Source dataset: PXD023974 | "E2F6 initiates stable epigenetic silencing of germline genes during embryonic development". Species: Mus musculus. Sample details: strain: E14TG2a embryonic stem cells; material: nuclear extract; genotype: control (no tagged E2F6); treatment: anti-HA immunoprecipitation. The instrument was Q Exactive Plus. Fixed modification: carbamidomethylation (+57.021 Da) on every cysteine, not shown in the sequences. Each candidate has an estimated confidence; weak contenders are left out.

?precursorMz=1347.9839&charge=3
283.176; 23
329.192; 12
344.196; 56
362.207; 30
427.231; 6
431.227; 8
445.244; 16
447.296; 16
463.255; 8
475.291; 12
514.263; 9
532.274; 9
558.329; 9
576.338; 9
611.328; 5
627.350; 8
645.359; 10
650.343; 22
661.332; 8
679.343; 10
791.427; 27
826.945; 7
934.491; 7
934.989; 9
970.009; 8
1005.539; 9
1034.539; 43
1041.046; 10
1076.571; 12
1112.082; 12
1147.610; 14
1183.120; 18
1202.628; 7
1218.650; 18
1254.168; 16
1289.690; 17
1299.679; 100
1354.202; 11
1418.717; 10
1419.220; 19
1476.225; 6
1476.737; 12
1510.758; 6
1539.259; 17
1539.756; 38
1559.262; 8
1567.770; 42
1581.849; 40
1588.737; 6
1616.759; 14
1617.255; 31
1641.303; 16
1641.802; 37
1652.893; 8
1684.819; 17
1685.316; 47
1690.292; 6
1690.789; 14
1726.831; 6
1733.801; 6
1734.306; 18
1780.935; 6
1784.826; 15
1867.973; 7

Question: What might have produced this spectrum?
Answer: ITFITSFGGS[+79.9663]DEEAAAAAAAAAASGAAPGKPPAPPQTGGPAPGR 99%

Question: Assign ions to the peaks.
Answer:
m/z 283.18: int PGK
m/z 329.19: y3
m/z 344.20: b3-H2O
m/z 362.21: b3
m/z 447.30: a4
m/z 463.26: int TFIT
m/z 475.29: b4
m/z 558.33: b5-H2O
m/z 576.34: b5
m/z 611.33: y7
m/z 645.36: b6-H2O
m/z 650.34: y14++
m/z 791.43: y17++
m/z 826.95: y18++
m/z 934.49: y21++
m/z 934.99: y21++ 13C
m/z 970.01: y22++
m/z 1034.54: y11
m/z 1041.05: y24++
m/z 1076.57: y25++
m/z 1112.08: y26++
m/z 1147.61: y27++
m/z 1183.12: y28++
m/z 1202.63: y13
m/z 1218.65: y29++
m/z 1254.17: y30++
m/z 1289.69: y31++
m/z 1299.68: y14
m/z 1354.20: y32++
m/z 1418.72: y33++
m/z 1419.22: y33++ 13C
m/z 1476.23: y34++
m/z 1476.74: y34++ 13C
m/z 1510.76: y35-H3PO4++
m/z 1539.26: y36-H3PO4++
m/z 1539.76: y36-H3PO4++ 13C
m/z 1567.77: y37-H3PO4++
m/z 1581.85: y17
m/z 1616.76: y37++
m/z 1617.26: y37++ 13C
m/z 1641.30: y38-H3PO4++
m/z 1641.80: y38-H3PO4++ 13C
m/z 1652.89: y18
m/z 1684.82: y39-H3PO4++
m/z 1685.32: y39-H3PO4++ 13C
m/z 1690.29: y38++
m/z 1690.79: y38++ 13C
m/z 1733.80: y39++
m/z 1734.31: y39++ 13C
m/z 1780.94: y20
m/z 1867.97: y21

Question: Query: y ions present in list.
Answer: y3, y7, y11, y13, y14, y17, y18, y20, y21, y22, y24, y25, y26, y27, y28, y29, y30, y31, y32, y33, y34, y37, y38 and y39.

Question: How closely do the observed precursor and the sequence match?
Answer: A theoretical m/z of 1347.9829 puts the error at +0.7 ppm.